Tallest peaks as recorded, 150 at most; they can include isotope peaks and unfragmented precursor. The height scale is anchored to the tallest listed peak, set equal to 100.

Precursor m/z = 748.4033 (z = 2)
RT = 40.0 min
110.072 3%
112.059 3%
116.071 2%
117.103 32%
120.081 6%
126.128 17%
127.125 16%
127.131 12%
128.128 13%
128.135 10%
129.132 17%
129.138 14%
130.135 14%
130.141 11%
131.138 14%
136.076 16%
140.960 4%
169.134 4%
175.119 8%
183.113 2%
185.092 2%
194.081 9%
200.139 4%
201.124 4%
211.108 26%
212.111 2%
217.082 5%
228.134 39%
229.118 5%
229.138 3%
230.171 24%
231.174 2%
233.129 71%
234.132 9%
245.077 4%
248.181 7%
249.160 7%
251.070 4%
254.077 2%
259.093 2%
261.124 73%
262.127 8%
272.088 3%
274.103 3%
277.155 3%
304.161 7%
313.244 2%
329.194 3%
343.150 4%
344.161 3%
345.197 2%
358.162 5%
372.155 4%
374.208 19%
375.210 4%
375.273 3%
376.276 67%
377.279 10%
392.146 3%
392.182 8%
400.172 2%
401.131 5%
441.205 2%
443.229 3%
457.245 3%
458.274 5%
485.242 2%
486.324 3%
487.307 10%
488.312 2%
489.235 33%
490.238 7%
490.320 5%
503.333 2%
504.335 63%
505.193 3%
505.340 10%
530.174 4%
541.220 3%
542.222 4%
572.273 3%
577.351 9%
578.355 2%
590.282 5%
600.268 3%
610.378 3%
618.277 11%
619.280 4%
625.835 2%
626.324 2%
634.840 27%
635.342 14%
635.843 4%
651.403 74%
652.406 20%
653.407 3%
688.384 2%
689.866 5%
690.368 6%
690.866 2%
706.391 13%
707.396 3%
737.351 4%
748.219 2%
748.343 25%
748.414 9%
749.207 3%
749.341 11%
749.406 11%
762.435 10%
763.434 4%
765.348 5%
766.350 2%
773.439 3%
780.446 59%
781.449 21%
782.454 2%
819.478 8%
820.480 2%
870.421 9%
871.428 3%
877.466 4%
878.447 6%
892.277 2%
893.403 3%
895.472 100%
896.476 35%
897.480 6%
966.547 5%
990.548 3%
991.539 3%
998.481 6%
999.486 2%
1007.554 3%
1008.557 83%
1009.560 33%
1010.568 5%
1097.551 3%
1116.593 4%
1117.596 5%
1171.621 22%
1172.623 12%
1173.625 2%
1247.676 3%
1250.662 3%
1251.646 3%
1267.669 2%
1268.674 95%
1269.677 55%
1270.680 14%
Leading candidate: VQPYLDEFQK[TMT6plex]
Match confidence: very strong, 99%
Calculated mass: 1494.7921 Da
Backbone bonds with an ion: 8 of 9
Measured neutral mass: 1494.792 Da
Order not fixed by the main ion series: V1-Q2
Fragment annotation: 120.081 -> F immonium, 126.128 -> reporter, 127.125 -> reporter, 127.131 -> reporter, 128.128 -> reporter, 128.135 -> reporter, 129.132 -> reporter, 129.138 -> reporter, 130.135 -> reporter, 130.141 -> reporter, 131.138 -> reporter, 136.076 -> Y immonium, 200.139 -> a2, 201.124 -> LD-CO internal, 211.108 -> b2-NH3, 212.111 -> b2-NH3 iso1, 217.082 -> DE-CO internal, 228.134 -> b2, 229.118 -> LD internal, 229.138 -> b2 iso1, 230.171 -> tag ion, 231.174 -> tag ion iso1, 233.129 -> PY-CO internal, 234.132 -> PY-CO internal iso1, 245.077 -> DE internal, 249.160 -> YL-CO internal, 261.124 -> PY internal, 262.127 -> PY internal iso1, 277.155 -> YL internal, 358.162 -> LDE internal, 374.208 -> PYL internal, 375.210 -> PYL internal iso1, 376.276 -> y1, 377.279 -> y1 iso1, 392.146 -> DEF internal, 392.182 -> YLD internal, 486.324 -> y2-H2O, 487.307 -> y2-NH3, 488.312 -> y2-NH3 iso1, 489.235 -> PYLD internal, 490.238 -> PYLD internal iso1, 504.335 -> y2, 505.340 -> y2 iso1, 618.277 -> PYLDE internal, 619.280 -> PYLDE internal iso1, 625.835 -> y8-H2O++, 626.324 -> y8-NH3++, 634.840 -> y8++, 635.342 -> y8++ iso1, 635.843 -> y8++ iso2, 651.403 -> y3, 652.406 -> y3 iso1, 653.407 -> y3 iso2, 689.866 -> y9-H2O++, 690.368 -> y9-H2O++ iso1, 690.866 -> y9-H2O++ iso2, 762.435 -> y4-H2O, 763.434 -> y4-H2O iso1, 765.348 -> PYLDEF internal, 766.350 -> PYLDEF internal iso1, 780.446 -> y4, 781.449 -> y4 iso1, 782.454 -> y4 iso2, 877.466 -> y5-H2O, 878.447 -> y5-NH3, 895.472 -> y5, 896.476 -> y5 iso1, 897.480 -> y5 iso2, 990.548 -> y6-H2O, 991.539 -> y6-NH3, 1008.557 -> y6, 1009.560 -> y6 iso1, 1010.568 -> y6 iso2, 1171.621 -> y7, 1172.623 -> y7 iso1, 1173.625 -> y7 iso2, 1250.662 -> y8-H2O, 1251.646 -> y8-NH3, 1268.674 -> y8, 1269.677 -> y8 iso1, 1270.680 -> y8 iso2

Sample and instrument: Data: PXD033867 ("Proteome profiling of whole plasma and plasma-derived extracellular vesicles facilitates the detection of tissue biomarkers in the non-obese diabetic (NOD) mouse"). Derived from Mus musculus. The peptides come from proteins digested with trypsin. Setup: Q Exactive HF, HCD.